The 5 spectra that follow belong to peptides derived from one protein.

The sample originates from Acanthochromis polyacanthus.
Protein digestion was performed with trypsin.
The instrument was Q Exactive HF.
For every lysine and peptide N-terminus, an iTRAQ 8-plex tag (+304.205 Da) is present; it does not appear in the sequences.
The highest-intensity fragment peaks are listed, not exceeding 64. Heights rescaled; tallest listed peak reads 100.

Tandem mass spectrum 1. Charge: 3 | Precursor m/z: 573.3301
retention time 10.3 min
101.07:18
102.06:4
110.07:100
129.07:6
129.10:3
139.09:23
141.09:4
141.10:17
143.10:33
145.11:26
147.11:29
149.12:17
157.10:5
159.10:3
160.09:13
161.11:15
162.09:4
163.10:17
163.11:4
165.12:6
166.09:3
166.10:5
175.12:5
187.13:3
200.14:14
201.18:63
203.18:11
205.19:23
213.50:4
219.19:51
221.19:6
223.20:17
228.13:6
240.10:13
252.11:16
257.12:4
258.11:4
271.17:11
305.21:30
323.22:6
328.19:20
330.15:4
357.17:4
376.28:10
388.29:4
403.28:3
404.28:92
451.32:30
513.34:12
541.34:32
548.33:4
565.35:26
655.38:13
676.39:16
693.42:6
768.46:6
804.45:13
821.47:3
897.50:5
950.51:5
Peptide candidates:
1. VHNLEQQNK, probability 0.99
Ion assignments: y1 = 451.32, y2 = 565.35, y3 = 693.42, y4 = 821.47, y5 = 950.51, b1 = 404.28, b2 = 541.34, b2²⁺ = 271.17, b3 = 655.38, b3²⁺ = 328.19, b4 = 768.46, b5 = 897.50, y2-NH3 = 548.33, y3-NH3 = 676.39, y4-NH3 = 804.45, a1 = 376.28, a2 = 513.34, internal-NL-CO = 200.14, internal-NL = 228.13, internal-EQ-H2O = 240.10, internal-HN = 252.11, internal-QQ = 257.12, internal-EQ = 258.11, internal-NLE = 357.17, imm(Q) = 101.07, imm(E) = 102.06, imm(H) = 110.07, tag ion = 305.21

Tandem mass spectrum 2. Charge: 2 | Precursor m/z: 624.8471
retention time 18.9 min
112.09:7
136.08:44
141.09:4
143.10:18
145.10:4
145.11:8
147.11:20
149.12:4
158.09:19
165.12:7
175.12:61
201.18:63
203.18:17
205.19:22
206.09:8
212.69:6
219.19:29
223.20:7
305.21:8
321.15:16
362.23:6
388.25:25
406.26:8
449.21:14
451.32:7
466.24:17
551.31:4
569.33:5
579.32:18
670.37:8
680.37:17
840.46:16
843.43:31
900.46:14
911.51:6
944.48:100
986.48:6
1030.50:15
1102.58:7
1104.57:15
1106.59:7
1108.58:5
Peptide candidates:
1. TYTLGAYR, probability 0.99
Ion assignments: y1 = 175.12, y4 = 466.24, y5 = 579.32, y6 = 680.37, y7 = 843.43, b1 = 406.26, b2 = 569.33, b3 = 670.37, b5 = 840.46, b6 = 911.51, y1-NH3 = 158.09, y2-NH3 = 321.15, y4-NH3 = 449.21, b2-H2O = 551.31, imm(R-NH3) = 112.09, imm(Y) = 136.08, tag ion = 305.21

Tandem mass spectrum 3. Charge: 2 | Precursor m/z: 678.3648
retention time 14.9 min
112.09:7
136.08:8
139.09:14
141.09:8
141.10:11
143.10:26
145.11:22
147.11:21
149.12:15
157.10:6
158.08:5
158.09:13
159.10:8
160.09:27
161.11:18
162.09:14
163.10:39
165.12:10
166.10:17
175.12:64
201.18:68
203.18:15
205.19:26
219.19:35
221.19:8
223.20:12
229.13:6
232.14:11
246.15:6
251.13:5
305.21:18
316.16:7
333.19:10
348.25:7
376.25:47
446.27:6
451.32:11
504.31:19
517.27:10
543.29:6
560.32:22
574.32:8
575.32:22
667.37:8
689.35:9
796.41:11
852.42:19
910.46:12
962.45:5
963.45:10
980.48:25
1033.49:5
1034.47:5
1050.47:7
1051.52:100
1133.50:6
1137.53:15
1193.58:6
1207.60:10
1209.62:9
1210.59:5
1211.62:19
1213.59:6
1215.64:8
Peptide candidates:
1. AQYENLSAR, probability 0.99
Ion assignments: y1 = 175.12, y2 = 246.15, y3 = 333.19, y4 = 446.27, y5 = 560.32, y6 = 689.35, y7 = 852.42, y8 = 980.48, b1 = 376.25, b2 = 504.31, b3 = 667.37, b4 = 796.41, b5 = 910.46, y1-NH3 = 158.09, y2-NH3 = 229.13, y3-NH3 = 316.16, y5-NH3 = 543.29, y8-H2O = 962.45, y8-NH3 = 963.45, a1 = 348.25, imm(R-NH3) = 112.09, imm(Y) = 136.08, tag ion = 305.21

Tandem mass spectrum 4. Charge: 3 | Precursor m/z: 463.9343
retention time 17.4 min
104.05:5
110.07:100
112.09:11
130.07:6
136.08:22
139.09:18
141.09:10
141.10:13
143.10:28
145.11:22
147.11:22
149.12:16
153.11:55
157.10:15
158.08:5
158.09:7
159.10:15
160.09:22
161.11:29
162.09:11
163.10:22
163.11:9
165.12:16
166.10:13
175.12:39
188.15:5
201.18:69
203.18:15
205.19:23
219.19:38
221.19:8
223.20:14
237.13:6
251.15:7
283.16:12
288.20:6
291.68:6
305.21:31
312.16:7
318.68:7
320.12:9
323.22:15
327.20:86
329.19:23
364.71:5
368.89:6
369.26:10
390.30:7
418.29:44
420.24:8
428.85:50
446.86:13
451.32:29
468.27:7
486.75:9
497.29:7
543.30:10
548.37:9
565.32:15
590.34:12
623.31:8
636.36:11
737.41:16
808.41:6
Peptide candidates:
1. IFGDAPRPGR, probability 0.99
Ion assignments: y1 = 175.12, y3 = 329.19, y5²⁺ = 291.68, y6²⁺ = 327.20, y9²⁺ = 486.75, b1 = 418.29, b4 = 737.41, y1-NH3 = 158.09, y3-NH3 = 312.16, y4-NH3 = 468.27, y5-NH3 = 565.32, y5-NH3²⁺ = 283.16, y6-NH3 = 636.36, y6-NH3²⁺ = 318.68, y8-NH3 = 808.41, a1 = 390.30, internal-FGD = 320.12, imm(R-NH3) = 112.09, tag ion = 305.21

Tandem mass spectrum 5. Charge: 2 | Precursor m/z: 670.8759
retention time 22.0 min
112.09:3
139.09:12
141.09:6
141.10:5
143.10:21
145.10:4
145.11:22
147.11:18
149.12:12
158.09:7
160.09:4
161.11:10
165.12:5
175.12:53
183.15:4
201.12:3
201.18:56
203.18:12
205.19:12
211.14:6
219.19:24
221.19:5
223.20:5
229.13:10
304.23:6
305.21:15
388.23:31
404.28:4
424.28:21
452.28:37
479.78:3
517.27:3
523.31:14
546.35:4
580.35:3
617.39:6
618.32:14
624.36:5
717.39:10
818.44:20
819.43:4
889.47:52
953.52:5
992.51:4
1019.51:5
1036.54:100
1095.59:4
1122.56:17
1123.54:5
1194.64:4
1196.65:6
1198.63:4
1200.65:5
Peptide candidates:
1. FATVTEAAAR, probability 0.99
Ion assignments: y1 = 175.12, y4 = 388.23, y5 = 517.27, y6 = 618.32, y7 = 717.39, y8 = 818.44, y9 = 889.47, b1 = 452.28, b2 = 523.31, b3 = 624.36, b6 = 953.52, b8 = 1095.59, y1-NH3 = 158.09, y2-NH3 = 229.13, a1 = 424.28, imm(R-NH3) = 112.09, tag ion = 305.21

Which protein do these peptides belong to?
Neuronal intermediate filament family member 1 (A0A3Q1FXX1).

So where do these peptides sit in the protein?
IFGDAPRPGR (16-25), VHNLEQQNK (114-122), AQYENLSAR (269-277), FATVTEAAAR (290-299), TYTLGAYR (428-435).

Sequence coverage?
The coverage comes to 46 of 524 residues, or 9%.